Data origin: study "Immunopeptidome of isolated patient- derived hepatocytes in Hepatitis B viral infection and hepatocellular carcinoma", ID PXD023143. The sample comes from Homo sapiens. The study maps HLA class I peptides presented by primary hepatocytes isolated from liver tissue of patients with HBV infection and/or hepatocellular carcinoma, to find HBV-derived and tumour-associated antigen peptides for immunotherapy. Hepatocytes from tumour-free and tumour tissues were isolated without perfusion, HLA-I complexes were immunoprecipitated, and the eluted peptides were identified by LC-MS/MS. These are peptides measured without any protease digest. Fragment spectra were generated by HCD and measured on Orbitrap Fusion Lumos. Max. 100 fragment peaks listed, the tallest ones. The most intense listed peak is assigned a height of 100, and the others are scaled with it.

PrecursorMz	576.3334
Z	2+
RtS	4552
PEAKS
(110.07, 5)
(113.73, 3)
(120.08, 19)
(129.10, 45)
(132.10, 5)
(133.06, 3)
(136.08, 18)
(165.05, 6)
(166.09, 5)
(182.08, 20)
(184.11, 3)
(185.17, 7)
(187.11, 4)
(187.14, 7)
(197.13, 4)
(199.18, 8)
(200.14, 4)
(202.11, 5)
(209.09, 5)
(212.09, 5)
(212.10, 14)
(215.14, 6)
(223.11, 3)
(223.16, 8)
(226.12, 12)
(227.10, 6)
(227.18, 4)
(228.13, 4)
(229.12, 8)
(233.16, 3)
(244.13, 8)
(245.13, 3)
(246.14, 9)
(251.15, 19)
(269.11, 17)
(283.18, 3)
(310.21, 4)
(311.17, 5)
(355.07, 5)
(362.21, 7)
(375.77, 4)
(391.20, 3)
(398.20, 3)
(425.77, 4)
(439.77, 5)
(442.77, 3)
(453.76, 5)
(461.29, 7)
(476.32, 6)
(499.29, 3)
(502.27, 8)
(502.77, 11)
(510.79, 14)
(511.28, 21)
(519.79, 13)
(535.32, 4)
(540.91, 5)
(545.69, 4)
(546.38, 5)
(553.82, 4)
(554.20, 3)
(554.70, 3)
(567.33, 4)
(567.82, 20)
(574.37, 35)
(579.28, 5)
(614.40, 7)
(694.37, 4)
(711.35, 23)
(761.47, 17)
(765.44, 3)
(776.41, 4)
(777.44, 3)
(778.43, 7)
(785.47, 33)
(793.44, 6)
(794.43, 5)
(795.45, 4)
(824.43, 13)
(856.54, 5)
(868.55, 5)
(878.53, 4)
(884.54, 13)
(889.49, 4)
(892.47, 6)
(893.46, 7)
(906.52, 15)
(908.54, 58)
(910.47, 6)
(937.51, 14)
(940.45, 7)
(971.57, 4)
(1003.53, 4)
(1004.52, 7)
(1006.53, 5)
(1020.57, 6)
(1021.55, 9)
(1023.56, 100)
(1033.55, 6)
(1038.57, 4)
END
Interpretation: KDFFRVLNL - 99%
Monoisotopic mass: 1150.6499 Da | Explained intensity: 38% | Source protein: Nuclear prelamin A recognition factor (NARF, Q9UHQ1) | Protein positions: 74-82 | Protein's organism: Homo sapiens | Order not shown by the fragments: none
Annotated peaks: imm(F) 120.08, y1 132.10, b2-H2O 226.12, b2-NH3 227.10, y2-H2O 228.13, y2-NH3 229.12, b2 244.13, y2 246.14, b3 391.20, b7++ 453.76, b8-NH3++ 502.27, b8++ 510.79, parent-H2O++ 567.33, parent-NH3++ 567.82, y5 614.40, b5 694.37, y6 761.47, a6 765.44, b6-NH3 776.41, b6 793.44, a7 878.53, b7-NH3 889.49, b7 906.52, y7 908.54, b8-NH3 1003.53, y8-NH3 1006.53, b8 1020.57, y8 1023.56
Further peaks fit a co-eluting peptide: HLPLLPNVSY, 2+, precursor 576.82. Ions: y1 182.08, b2 251.15, y2 269.11, b4 461.29, b5 574.37, y5 579.28, b7 785.47, b8 884.54, b9 971.57